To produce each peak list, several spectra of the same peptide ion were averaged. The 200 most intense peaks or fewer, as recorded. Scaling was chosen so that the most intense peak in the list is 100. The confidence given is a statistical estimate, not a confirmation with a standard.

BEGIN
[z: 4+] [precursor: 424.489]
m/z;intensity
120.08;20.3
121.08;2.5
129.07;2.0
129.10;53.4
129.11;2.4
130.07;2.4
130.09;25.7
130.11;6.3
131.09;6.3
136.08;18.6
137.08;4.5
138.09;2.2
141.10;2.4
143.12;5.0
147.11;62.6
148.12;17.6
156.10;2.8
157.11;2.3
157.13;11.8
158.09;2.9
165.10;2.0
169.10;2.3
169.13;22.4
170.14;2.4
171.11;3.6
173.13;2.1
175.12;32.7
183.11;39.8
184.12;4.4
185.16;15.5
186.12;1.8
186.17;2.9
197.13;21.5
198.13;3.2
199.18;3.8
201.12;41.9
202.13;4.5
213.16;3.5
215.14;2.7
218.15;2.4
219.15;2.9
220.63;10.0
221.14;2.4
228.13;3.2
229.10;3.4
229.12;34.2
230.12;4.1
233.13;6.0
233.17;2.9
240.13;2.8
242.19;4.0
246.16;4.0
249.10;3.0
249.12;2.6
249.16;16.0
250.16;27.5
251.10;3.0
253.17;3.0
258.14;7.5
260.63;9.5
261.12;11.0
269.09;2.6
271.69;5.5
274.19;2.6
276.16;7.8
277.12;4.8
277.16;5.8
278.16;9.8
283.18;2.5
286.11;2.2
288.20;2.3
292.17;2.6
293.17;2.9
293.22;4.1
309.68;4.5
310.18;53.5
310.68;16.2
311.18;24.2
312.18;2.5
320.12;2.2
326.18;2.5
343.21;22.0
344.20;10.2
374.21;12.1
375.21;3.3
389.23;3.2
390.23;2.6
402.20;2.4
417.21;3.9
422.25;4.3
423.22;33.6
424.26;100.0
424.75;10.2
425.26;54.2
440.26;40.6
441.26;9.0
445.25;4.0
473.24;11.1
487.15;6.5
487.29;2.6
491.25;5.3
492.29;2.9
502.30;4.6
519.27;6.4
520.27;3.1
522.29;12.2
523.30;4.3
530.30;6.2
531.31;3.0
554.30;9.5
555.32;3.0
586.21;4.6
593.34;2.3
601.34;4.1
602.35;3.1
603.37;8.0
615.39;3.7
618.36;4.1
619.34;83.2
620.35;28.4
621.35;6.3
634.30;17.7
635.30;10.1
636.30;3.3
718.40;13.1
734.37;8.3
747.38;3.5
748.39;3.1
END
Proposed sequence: IKPYLLNNGQNPPAR
Reliability: 99%
Other candidates: none close
Modifications: none
Monoisotopic mass: 1693.9264 Da
Backbone bonds with an ion: 8 of 14
From protein: Succinate dehydrogenase iron-sulfur subunit (sdhB, P07014)
Protein's organism: Escherichia coli
Assigned peaks: y4 (440.26); y1 (175.12); y3 (343.21); immonium Y (136.08); internal-PYL (374.21); y4++ (220.63); y5 (554.30); y4 isotope (441.26); b4 (502.30); immonium Y isotope (137.08); y4-H2O (422.25); internal-PYLLN (601.34); y2 (246.16); b2 (242.19); b5 (615.39); internal-PYL isotope (375.21); y1-NH3 (158.09); internal-PYLL (487.29); y3-NH3 (326.18); immonium R (129.11); y4++ isotope (221.14); y1-H2O (157.11); internal-NNG (286.11)

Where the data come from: This one is from Escherichia coli. Fragment ions were generated by HCD.